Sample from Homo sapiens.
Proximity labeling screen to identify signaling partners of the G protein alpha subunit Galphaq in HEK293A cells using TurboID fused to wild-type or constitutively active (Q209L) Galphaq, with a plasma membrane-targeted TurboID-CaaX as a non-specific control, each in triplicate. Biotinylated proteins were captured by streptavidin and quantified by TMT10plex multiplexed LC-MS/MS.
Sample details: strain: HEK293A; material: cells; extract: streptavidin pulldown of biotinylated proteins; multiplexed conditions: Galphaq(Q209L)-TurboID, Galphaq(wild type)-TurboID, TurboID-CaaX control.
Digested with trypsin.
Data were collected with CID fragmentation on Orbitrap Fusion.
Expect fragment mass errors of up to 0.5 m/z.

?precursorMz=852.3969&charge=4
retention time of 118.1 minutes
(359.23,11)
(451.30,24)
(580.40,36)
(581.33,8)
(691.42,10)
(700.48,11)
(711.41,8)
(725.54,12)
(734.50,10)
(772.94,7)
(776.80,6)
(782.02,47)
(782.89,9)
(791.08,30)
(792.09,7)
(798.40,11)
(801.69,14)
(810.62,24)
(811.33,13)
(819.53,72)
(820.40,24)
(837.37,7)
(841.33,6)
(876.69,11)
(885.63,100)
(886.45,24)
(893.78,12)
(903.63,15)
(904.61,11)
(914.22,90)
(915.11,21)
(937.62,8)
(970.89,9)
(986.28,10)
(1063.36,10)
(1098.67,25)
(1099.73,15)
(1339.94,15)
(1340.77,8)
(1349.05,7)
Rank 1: NSM(ox)HVDMADEAYSIGPAPSQQSYLSMEK(tmtpro)
Match probability: 50%
Could also be: NSMHVDM(ox)ADEAYSIGPAPSQQSYLSMEK(tmtpro) (30%); NSMH(ox)VDMADEAYSIGPAPSQQSYLSMEK(tmtpro) (5%)
Source protein: Methylcrotonoyl-CoA carboxylase subunit alpha, mitochondrial (MCCC1, Q96RQ3)
Observed mass: 3405.558 Da
Explained peaks, taking the likeliest candidate: 451.30 = y1 | 580.40 = y2 | 711.41 = y3 | 798.40 = y4 | 801.69 = y11++ | 837.37 = y12++ | 885.63 = y13++ | 914.22 = y14++ | 970.89 = y15++ | 734.50 = b13++ | 791.08 = b14++ | 819.53 = b15++ | 903.63 = b17++ | 1349.05 = b25++ | 782.02 = b14-H2O++ | 810.62 = b15-H2O++ | 700.48 = b6 or y9-H2O++ | 581.33 = y2 isotope